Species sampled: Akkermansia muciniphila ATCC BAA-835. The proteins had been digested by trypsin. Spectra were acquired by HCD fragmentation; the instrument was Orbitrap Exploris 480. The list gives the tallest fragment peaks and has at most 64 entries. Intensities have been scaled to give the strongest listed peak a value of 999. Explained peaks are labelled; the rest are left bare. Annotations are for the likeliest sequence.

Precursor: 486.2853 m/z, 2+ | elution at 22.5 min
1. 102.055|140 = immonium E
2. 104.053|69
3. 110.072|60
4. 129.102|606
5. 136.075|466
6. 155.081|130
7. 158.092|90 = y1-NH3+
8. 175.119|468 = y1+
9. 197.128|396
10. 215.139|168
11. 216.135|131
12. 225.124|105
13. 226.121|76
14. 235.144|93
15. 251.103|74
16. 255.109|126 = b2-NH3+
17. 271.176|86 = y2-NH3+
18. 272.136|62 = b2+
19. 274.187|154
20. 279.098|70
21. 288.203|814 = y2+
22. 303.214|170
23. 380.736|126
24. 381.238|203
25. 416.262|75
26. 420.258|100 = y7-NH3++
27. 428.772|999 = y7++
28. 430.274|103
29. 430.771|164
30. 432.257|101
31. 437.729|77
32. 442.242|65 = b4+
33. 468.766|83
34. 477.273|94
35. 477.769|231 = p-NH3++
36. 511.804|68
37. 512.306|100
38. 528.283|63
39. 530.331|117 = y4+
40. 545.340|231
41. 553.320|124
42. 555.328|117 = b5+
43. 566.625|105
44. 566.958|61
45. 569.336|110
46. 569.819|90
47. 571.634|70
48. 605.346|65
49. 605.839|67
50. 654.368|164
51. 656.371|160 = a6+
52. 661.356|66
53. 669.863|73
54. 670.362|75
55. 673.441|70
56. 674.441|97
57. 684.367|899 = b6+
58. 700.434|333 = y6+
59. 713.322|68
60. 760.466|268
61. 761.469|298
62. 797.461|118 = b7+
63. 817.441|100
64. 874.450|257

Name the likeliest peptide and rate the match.
DRGLLEIR (prob. 99%)
Probably co-isolated: ELDDKEADYVSKLEKR (4+, m/z 485.25): 303.214 -> y2+; 432.257 -> y3+; 545.340 -> y4+; 673.441 -> y5+; 760.466 -> y6+